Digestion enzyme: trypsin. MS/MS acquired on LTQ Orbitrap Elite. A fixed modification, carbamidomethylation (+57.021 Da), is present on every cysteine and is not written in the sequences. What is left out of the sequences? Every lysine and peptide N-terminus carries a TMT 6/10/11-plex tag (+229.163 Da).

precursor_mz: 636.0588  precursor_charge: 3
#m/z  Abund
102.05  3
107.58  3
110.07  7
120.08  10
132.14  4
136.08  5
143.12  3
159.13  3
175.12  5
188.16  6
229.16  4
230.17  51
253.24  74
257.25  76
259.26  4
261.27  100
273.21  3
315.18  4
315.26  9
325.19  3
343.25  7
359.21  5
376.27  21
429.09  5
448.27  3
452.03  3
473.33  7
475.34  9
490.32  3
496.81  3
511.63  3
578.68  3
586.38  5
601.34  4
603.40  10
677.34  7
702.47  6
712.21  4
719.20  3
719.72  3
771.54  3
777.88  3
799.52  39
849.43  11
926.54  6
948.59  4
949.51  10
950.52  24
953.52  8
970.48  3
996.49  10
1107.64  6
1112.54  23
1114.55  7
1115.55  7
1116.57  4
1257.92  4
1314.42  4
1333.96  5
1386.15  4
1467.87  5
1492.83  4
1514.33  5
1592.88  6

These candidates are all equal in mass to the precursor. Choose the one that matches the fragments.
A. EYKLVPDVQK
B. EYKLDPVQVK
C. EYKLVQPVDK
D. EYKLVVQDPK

B; EYKLDPVQVK.

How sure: 99%
Peak assignments:
  102.05 imm. E
  136.08 imm. Y
  230.17 tag ion
  359.21 b1
  376.27 y1
  475.34 y2
  496.81 b4²⁺
  586.38 y3-NH3
  603.40 y3
  702.47 y4
  799.52 y5
  1107.64 b5